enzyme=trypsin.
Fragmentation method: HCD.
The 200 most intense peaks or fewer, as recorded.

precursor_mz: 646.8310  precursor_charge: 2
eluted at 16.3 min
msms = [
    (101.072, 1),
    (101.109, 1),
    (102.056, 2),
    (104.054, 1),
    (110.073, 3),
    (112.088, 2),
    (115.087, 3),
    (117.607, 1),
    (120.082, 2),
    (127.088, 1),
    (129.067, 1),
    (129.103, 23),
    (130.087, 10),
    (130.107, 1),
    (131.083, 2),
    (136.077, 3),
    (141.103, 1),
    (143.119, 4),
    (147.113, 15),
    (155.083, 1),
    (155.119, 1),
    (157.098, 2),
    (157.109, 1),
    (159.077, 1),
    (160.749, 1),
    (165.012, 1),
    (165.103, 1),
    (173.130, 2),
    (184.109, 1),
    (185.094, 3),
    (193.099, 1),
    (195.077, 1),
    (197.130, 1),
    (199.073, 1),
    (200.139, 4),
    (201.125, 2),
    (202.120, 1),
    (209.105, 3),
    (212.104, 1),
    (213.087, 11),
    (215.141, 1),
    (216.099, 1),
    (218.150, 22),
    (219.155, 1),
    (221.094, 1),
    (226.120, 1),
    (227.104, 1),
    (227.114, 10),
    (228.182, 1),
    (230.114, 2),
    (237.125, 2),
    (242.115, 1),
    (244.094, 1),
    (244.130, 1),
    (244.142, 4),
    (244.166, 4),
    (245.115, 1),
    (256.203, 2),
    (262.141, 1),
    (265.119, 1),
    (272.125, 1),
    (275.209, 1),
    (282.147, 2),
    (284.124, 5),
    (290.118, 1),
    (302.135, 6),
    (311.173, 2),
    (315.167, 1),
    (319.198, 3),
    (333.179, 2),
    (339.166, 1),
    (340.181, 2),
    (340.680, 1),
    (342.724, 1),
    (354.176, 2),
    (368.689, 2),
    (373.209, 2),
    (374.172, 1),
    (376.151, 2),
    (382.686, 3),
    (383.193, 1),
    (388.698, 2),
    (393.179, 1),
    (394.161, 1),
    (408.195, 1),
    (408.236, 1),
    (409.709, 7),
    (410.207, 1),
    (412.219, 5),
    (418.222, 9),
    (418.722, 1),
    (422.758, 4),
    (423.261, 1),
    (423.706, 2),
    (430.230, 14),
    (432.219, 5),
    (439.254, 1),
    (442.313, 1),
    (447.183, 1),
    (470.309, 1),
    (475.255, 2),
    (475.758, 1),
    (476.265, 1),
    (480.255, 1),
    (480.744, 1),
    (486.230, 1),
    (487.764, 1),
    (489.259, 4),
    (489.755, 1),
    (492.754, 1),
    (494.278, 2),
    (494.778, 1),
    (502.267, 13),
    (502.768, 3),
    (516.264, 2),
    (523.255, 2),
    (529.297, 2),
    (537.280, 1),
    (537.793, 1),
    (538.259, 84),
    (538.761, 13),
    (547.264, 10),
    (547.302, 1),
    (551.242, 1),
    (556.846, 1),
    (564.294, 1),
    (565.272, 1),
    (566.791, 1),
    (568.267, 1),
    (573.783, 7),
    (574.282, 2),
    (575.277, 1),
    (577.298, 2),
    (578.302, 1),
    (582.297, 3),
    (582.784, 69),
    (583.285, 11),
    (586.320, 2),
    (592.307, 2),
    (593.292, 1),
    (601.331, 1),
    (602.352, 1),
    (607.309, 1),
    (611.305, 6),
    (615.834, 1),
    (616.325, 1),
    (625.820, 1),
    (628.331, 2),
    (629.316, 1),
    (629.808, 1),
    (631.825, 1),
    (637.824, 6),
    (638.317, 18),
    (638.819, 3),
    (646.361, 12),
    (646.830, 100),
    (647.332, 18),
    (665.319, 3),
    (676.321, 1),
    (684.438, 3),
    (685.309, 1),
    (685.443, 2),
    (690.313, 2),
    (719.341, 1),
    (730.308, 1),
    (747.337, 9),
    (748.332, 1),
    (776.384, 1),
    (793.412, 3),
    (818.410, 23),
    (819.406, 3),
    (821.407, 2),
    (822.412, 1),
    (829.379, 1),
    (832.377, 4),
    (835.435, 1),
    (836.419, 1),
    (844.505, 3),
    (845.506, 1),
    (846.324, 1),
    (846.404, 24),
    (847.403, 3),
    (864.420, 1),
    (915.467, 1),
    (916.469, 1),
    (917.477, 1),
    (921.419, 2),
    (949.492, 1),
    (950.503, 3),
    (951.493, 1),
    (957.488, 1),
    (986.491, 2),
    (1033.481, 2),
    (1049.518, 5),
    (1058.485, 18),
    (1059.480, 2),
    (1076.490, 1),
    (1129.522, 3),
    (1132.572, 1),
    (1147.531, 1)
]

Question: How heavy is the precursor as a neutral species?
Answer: 1291.647 Da, calculated as (m/z − 1.00728) × 2.

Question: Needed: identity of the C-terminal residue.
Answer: K (lysine).

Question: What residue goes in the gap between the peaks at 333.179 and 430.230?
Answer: The peaks are 97.051 apart, matching proline (P) with residue mass 97.053.

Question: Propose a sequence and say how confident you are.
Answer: SRFC(+57.02)RGVPDAK
ID confidence: very high, 99%

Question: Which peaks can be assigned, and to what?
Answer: 101.11 = Imm-K, 112.09 = Imm-R-17, 120.08 = Imm-F, 129.10 = y1-18, 130.09 = y1-17, 130.11 = y1-18 13C, 147.11 = y1, 157.10 = int(GV), 185.09 = int(PD-28), 197.13 = int(VP), 200.14 = y2-18, 201.13 = y2-17, 213.09 = int(PD), 218.15 = y2, 219.16 = y2 13C, 227.11 = b2-17, 244.14 = b2, 284.12 = int(PDA), 315.17 = y3-18, 333.18 = y3, 354.18 = b5^2, 374.17 = b6-17^2, 382.69 = b6^2, 383.19 = int(VPDA), 412.22 = y4-18, 423.71 = b7-17^2, 430.23 = y4, 432.22 = b7^2, 480.74 = b8^2, 516.26 = y9-18^2, 529.30 = y5, 538.26 = b9^2, 538.76 = b9^2 13C, 551.24 = b4, 565.27 = b10-17^2, 573.78 = b10^2, 574.28 = b10^2 13C, 586.32 = y6, 637.82 = precursor-18^2, 638.32 = precursor-17^2, 638.82 = precursor-17^2 13C, 646.83 = precursor^2, 647.33 = precursor^2 13C, 690.31 = b5-17, 747.34 = b6-17, 846.40 = b7-17, 847.40 = b7-17 13C, 1049.52 = y9, 1058.49 = b9-17, 1059.48 = b9-17 13C, 1129.52 = b10-17

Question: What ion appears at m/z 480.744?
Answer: The peak at m/z 480.744 is the ion b8^2, which here means the first 8 residues (SRFCRGVP), charge 2+.